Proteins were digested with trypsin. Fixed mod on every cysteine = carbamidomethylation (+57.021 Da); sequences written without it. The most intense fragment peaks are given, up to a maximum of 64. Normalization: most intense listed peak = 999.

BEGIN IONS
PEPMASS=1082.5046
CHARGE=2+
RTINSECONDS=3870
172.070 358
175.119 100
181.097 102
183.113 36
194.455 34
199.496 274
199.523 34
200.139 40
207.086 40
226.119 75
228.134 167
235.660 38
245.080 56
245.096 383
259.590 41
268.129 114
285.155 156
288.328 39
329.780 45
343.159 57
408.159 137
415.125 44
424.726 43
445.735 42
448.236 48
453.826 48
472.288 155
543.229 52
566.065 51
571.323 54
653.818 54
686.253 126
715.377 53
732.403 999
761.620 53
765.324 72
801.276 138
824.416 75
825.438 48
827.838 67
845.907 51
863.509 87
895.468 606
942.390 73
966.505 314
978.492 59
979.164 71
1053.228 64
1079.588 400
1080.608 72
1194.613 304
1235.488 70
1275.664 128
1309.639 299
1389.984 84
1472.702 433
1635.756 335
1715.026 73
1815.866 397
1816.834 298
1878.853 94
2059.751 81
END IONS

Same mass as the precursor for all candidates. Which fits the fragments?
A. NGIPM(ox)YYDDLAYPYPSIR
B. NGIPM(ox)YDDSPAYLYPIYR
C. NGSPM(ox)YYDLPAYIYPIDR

A, which is NGIPM(ox)YYDDLAYPYPSIR. The b and y ions that match come to 12 for A, 5 for B and 2 for C.

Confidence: 99%
Peaks accounted for: 172.070 = b2; 175.119 = y1; 245.096 = internal PM(ox); 268.129 = b3-17; 285.155 = b3; 408.159 = internal PM(ox)Y; 472.288 = y4; 686.253 = internal PM(ox)YYD; 715.377 = y6-17; 732.403 = y6; 801.276 = internal PM(ox)YYDD; 895.468 = y7; 966.505 = y8; 1079.588 = y9; 1194.613 = y10; 1309.639 = y11; 1472.702 = y12; 1635.756 = y13; 1815.866 = y15-64